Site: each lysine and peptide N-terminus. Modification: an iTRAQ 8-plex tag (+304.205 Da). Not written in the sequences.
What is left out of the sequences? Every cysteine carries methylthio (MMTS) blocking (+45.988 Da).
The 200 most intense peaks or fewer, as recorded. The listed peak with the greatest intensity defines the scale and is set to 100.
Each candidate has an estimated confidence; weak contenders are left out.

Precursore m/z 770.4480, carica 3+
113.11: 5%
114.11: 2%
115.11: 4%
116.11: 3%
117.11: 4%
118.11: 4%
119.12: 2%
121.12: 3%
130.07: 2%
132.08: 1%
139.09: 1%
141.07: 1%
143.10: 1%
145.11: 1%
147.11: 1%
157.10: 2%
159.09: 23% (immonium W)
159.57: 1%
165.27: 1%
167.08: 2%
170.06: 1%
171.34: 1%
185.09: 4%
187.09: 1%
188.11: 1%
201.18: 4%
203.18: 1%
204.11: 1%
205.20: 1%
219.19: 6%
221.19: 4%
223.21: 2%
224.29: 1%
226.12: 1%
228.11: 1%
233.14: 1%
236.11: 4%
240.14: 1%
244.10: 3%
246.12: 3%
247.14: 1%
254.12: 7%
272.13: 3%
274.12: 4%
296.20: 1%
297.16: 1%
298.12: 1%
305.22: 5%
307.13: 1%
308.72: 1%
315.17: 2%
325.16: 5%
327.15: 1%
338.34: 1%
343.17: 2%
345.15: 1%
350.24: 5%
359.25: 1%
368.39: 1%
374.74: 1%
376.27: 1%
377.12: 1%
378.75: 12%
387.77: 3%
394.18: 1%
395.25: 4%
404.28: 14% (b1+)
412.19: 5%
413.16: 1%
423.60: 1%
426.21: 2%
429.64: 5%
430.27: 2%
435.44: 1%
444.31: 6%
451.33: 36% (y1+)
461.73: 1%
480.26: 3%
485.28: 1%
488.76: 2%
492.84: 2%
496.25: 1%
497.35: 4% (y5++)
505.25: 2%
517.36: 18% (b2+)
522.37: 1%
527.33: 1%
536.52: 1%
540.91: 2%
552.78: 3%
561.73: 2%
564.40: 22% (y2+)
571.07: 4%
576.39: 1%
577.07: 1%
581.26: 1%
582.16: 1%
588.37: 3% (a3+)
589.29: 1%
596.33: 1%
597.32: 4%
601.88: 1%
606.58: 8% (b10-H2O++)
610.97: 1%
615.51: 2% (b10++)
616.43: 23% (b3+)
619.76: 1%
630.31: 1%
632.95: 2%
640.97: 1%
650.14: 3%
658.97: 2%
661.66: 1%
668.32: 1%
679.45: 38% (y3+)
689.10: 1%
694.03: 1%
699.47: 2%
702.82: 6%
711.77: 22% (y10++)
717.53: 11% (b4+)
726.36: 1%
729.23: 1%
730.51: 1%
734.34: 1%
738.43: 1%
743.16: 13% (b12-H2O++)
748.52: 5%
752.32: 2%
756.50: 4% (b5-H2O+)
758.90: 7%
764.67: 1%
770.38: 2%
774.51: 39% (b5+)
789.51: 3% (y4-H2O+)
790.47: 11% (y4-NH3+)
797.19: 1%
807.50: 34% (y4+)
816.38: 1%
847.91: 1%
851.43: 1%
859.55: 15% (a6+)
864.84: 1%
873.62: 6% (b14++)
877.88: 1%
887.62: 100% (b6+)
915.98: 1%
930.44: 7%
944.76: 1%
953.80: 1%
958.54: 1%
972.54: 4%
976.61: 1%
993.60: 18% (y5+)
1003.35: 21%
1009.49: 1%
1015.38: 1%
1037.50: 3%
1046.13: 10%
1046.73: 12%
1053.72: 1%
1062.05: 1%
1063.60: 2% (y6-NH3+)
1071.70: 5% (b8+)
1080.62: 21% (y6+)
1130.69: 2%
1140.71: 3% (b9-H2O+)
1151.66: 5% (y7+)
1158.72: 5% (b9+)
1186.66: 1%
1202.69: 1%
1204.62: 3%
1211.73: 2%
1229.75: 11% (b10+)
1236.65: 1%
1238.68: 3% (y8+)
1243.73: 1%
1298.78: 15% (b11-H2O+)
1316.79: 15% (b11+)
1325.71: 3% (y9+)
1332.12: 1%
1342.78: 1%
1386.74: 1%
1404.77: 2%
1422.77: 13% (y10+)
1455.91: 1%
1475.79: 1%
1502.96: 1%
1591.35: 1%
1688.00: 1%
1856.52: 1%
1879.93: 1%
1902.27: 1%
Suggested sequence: VLVTGLPSSASWQDLK
Reliability: confident
Calculated mass: 2308.3252 Da
Cleavages seen: 15 of 15
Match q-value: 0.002
Precursor neutral mass: 2308.322 Da

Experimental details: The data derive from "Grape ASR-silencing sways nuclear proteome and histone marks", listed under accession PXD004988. The sample derives from Vitis vinifera. The study examines how RNAi knockdown of the grape ASR gene VvMSA affects the nuclear proteome of embryogenic cells. Nuclear proteins from wild-type and VvMSA-RNAi cells, four biological replicates each, were split into three sequential extraction fractions. Each fraction set was compared by iTRAQ 8-plex after SCX peptide fractionation. Conditions of this sample: strain: 41B embryogenic cell line; material: nuclei of embryogenic suspension cells; medium: half-strength MS medium with glycerol, maltose and naphthoxyacetic acid; extract: NaCl fraction (nucleosolic proteins); itraq mix: wild type (4 channels) and VvMSA-RNAi (4 channels). The protein sample was treated with trypsin for digestion. Note that the instrument was LTQ Orbitrap Velos. Fragment masses are of low resolution, good to about 0.5 m/z.